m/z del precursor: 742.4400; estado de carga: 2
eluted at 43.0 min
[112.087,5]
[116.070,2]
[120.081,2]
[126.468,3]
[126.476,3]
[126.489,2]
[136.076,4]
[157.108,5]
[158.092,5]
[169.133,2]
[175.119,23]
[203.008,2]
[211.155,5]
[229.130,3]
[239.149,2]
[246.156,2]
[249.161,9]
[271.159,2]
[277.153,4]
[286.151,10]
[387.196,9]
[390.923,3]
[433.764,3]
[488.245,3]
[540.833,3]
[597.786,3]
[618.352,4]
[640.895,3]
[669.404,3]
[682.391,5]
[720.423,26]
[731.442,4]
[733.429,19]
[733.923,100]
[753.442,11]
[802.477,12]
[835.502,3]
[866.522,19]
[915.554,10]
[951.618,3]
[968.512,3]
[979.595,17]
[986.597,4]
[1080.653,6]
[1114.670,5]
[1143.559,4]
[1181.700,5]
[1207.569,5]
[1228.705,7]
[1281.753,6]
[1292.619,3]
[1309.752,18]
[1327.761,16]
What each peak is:
| m/z | ion |
|---|---|
| 112.087 | R-NH3 immonium |
| 157.108 | y1-H2O |
| 158.092 | y1-NH3 |
| 175.119 | y1 |
| 229.130 | y2-NH3 |
| 239.149 | b2-NH3 |
| 246.156 | y2 |
| 286.151 | y3-NH3 |
| 387.196 | y4-NH3 |
| 433.764 | b8^2 |
| 488.245 | y5-NH3 |
| 540.833 | b10^2 |
| 618.352 | y6 |
| 682.391 | b6 |
| 731.442 | y7 |
| 733.429 | precursor-H2O^2 |
| 733.923 | precursor-NH3^2 |
| 753.442 | b7 |
| 802.477 | y8 |
| 866.522 | b8 |
| 915.554 | y9 |
| 979.595 | b9 |
| 986.597 | y10 |
| 1080.653 | b10 |
| 1114.670 | y11 |
| 1181.700 | b11 |
| 1228.705 | y12 |
| 1309.752 | b13 |
| 1327.761 | y13 |
Best candidate: RVNQAIALLTTGAR
P(correct): 0.99
Calculated monoisotopic mass: 1482.8631 Da | Precursor error: +1.6 ppm | Protein's organism: Sordaria macrospora | Neutral mass: 1482.865 Da

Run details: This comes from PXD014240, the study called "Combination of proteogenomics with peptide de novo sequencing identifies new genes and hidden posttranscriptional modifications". The sample under study is from Sordaria macrospora. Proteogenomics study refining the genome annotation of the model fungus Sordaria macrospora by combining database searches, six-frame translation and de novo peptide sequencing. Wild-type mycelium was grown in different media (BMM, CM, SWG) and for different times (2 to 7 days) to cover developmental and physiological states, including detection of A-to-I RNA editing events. Sample conditions: strain: R19027 (wild type); genotype: wild type; genome: PRJNA391581; material: mycelium; time: 7 days; medium: BMM liquid medium; method: trypsin digestion, pH 8. Proteolysis: trypsin.